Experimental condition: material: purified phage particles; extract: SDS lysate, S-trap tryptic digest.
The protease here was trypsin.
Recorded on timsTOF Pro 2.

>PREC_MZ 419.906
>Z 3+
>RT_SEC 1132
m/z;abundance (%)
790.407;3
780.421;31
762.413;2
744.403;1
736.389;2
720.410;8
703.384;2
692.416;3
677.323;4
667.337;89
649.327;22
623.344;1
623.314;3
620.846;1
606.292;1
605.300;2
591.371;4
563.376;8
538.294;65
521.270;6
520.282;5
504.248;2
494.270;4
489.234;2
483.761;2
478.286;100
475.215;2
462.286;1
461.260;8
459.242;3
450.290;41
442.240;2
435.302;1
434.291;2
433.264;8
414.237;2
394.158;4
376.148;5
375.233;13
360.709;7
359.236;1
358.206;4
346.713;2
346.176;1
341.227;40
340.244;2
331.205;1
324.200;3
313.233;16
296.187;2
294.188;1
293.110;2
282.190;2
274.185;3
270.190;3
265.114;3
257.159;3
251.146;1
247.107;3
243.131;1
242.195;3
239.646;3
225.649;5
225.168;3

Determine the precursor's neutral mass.
1256.696 Da, calculated as (m/z − 1.00728) × 3.

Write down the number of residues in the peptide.
10 amino acid residues.

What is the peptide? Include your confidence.
RIAHLEYTVR
Est. probability: 99%

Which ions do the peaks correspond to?
- 239.646: b4^2+
- 242.195: a2
- 243.131: internal LE
- 247.107: internal YT-H2O
- 251.146: internal HL
- 257.159: y2-NH3
- 265.114: internal YT
- 270.190: b2
- 274.185: y2
- 293.110: internal EY
- 296.187: b5^2+
- 313.233: a3
- 324.200: b3-NH3
- 341.227: b3
- 358.206: y3-NH3
- 360.709: b6^2+
- 375.233: y3
- 376.148: internal EYT-H2O
- 394.158: internal EYT
- 442.240: b7^2+
- 450.290: a4
- 459.242: y7^2+
- 461.260: b4-NH3
- 478.286: b4
- 483.761: b8-H2O^2+
- 520.282: y4-H2O
- 521.270: y4-NH3
- 538.294: y4
- 563.376: a5
- 591.371: b5
- 649.327: y5-H2O
- 667.337: y5
- 692.416: a6
- 703.384: b6-NH3
- 720.410: b6
- 762.413: y6-H2O
- 780.421: y6